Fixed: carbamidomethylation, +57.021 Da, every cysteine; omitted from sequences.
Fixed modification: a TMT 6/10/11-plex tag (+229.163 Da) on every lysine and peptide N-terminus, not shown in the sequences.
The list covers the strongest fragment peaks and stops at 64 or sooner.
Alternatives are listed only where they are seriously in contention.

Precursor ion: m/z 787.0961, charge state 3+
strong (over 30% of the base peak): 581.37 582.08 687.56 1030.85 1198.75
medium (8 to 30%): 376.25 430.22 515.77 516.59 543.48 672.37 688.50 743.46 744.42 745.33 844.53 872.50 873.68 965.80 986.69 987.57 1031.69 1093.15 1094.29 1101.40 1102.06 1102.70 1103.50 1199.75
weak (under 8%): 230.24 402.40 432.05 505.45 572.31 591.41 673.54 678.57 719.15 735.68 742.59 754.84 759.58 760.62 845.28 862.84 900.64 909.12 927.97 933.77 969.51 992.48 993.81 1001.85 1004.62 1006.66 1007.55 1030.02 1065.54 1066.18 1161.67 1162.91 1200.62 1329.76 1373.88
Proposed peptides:
  AEIEAENPDMPAKEK [0.99]
Mods: only the fixed ones; Molecular formula: C94[13C]12H174N21[15N]3O33S; Error: -1.9 ppm; Bond coverage: 13 of 14
Annotated peaks:
  581.37 y6++
  1198.75 b9
  1030.85 y5
  687.56 y8++
  986.69 b7
  672.37 b4
  872.50 b6
  987.57 b7 M+1
  376.25 y1
  743.46 b5
  1199.75 b9 M+1
  430.22 b2
  873.68 b6 M+1
  1031.69 y5 M+1
  965.80 y13++
  543.48 b3
  505.45 y2
  992.48 b14++
  673.54 b4 M+1
  909.12 y12++
  402.40 a2
  678.57 y8-H2O++
  1373.88 y8
  927.97 b13++
  1161.67 y6
  1030.02 y14++
  933.77 y4
  432.05 y3++
  1065.54 b8-H2O
  969.51 b7-NH3
  1329.76 b10

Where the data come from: Species: Pelagomonas calceolata. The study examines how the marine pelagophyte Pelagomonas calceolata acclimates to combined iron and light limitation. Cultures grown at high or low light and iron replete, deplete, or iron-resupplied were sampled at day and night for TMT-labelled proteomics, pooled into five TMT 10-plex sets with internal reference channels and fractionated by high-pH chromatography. Experimental condition: strain: CCMP1756; material: cells; medium: Aquil synthetic seawater; mixed conditions: iron replete, deplete and resupply at high and low light, day and night, plus pooled reference; fraction: 3. Proteins were subjected to digestion with trypsin. The instrument in this experiment was LTQ Orbitrap Velos; ions were fragmented by CID. Fragment masses are of low resolution, good to about 0.5 m/z.